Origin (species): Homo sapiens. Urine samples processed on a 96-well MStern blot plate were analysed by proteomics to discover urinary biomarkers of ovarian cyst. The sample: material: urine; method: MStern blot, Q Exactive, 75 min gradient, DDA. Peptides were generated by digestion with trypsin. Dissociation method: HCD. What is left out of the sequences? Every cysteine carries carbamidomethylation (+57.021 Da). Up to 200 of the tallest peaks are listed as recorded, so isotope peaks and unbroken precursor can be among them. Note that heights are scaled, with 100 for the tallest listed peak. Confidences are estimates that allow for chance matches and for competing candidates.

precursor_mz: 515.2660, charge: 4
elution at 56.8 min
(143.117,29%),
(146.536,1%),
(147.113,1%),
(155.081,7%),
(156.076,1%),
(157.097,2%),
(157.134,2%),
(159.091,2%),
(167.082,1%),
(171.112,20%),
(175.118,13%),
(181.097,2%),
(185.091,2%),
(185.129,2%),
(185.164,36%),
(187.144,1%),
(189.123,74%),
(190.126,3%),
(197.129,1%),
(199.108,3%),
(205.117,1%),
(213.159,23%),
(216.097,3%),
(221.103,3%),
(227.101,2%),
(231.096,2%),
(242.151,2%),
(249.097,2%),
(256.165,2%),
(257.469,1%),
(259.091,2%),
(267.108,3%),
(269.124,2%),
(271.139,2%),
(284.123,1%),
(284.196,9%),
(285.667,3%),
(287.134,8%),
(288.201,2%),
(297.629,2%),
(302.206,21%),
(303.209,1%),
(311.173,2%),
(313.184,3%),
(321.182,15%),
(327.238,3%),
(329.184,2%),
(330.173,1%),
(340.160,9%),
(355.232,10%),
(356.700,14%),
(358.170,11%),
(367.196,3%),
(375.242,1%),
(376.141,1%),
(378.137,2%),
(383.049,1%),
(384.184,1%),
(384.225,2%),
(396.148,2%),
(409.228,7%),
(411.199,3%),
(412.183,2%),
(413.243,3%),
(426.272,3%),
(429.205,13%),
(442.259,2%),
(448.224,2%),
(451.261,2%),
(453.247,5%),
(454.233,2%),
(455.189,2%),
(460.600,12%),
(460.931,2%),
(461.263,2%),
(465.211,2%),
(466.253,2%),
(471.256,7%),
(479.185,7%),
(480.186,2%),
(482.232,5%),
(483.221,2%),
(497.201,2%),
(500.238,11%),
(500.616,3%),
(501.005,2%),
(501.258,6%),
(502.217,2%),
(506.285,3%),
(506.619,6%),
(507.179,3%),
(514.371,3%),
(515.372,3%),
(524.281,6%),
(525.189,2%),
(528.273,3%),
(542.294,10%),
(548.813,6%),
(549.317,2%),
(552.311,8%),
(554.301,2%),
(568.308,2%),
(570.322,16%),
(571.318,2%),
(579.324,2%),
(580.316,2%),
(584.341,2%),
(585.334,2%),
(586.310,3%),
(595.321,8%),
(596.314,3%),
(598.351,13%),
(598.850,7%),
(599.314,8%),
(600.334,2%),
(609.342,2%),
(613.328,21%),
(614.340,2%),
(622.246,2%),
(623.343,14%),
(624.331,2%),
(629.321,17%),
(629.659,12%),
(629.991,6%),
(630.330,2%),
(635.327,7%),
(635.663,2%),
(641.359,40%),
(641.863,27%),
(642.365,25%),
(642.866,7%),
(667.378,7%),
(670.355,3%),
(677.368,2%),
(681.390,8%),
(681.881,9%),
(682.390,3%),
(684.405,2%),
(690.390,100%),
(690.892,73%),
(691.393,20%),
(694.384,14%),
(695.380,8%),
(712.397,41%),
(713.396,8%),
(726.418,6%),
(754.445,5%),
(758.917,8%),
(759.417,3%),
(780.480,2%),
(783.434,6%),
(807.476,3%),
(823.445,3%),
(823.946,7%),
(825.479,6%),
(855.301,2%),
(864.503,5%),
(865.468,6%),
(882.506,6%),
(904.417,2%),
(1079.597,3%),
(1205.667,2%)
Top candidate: GPEEEHPSVTLFRQYLR
How sure: confident, 99%
Backbone bonds with an ion: 12 of 16
Species: Homo sapiens
Residues the ladder does not order: G1-P2, P7-S8, T10-L11, F12-R13
Explained peaks:
y1: 175.118
y2: 288.201
y3: 451.261
y4: 579.324
y6: 882.506
y8 2+: 548.813
y9 2+: 598.351
y11 2+: 690.390
y11 3+: 460.600
y12 2+: 758.917
y12 3+: 506.285
y13 2+: 823.445
y15 3+: 635.327
b2: 155.081
b3: 284.123
y6-NH3: 865.468
y8-NH3: 1079.597
y11-H2O 2+: 681.390
y11-NH3 2+: 681.881
int(PEEEH): 622.246
y11 3+ M+1: 460.931
y11 3+ M+2: 461.263
y8 2+ M+1: 549.317
y9 2+ M+1: 598.850
y15 3+ M+1: 635.663
y11 2+ M+1: 690.892
y11 2+ M+2: 691.393
y12 2+ M+1: 759.417